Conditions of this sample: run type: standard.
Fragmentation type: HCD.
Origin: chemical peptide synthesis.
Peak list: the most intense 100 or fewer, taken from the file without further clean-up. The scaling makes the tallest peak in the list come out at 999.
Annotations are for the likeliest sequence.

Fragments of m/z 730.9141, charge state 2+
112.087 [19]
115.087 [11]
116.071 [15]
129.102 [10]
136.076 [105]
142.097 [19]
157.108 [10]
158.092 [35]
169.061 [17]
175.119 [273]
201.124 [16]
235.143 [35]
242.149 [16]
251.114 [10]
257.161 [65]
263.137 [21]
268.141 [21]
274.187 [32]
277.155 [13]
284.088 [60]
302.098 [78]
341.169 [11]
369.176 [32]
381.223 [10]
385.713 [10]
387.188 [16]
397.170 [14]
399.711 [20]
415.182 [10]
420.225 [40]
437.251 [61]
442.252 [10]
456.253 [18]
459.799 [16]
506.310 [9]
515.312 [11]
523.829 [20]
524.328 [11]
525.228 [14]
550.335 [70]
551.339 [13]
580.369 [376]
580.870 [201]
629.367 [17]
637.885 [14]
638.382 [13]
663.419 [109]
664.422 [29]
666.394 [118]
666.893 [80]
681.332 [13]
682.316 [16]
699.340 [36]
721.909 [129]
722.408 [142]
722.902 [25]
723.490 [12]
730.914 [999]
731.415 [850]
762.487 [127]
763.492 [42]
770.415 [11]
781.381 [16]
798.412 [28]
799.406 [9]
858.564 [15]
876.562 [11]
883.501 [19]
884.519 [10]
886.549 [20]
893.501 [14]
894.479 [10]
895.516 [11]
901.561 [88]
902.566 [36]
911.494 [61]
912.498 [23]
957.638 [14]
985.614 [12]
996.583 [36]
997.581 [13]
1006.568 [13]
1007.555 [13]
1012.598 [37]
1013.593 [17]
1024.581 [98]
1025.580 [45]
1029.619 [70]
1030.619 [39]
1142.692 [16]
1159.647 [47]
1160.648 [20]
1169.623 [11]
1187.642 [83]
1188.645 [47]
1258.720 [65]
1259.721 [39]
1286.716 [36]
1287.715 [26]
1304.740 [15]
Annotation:
175.119 y1 +R
274.187 y2 +V
437.251 y3 +Y
550.335 y4 +L
663.419 y5 +L
762.487 y6 +V
459.799 y7²⁺ +R
523.829 y8²⁺ +Q
580.369 y9²⁺ +L
637.885 y10²⁺ +D
666.394 y11²⁺ +G
302.098 b3 +EGD
415.182 b4 +L
699.340 b6 +QR
798.412 b7 +V
399.711 b7²⁺
911.494 b8 +L
456.253 b8²⁺
1024.581 b9 +L
1187.642 b10 +Y
1286.716 b11 +V
157.108 y1-H2O
158.092 y1-NH3
257.161 y2-NH3
420.225 y3-NH3
901.561 y7-NH3
1029.619 y8-NH3
515.312 y8-NH3²⁺
629.367 y10-NH3²⁺
169.061 b2-H2O
284.088 b3-H2O
397.170 b4-H2O
525.228 b5-H2O
681.332 b6-H2O
682.316 b6-NH3
341.169 b6-H2O²⁺
781.381 b7-NH3
1006.568 b9-H2O
1007.555 b9-NH3
1169.623 b10-H2O
387.188 a4
770.415 a7
883.501 a8
996.583 a9
1159.647 a10
1258.720 a11
721.909 prec-H2O²⁺
722.408 prec-NH3²⁺
730.914 prec²⁺
235.143 internal YV-CO
242.149 internal LQ
263.137 internal YV
277.155 internal LY
112.087 immonium R-NH3
136.076 immonium Y
524.328 y8²⁺ M+1
551.339 y4 M+1
580.870 y9²⁺ M+1
638.382 y10²⁺ M+1
664.422 y5 M+1
666.893 y11²⁺ M+1
731.415 prec²⁺ M+1
763.492 y6 M+1
902.566 y7-NH3 M+1
912.498 b8 M+1
997.581 a9 M+1
1025.580 b9 M+1
1030.619 y8-NH3 M+1
1160.648 a10 M+1
1188.645 b10 M+1
1259.721 a11 M+1
1287.715 b11 M+1
Potential peptides:
#1 EGDLQRVLLYVR (99%)
Monoisotopic mass: 1459.8147 Da
Bonds covered: 11 of 11
Order taken from the database: none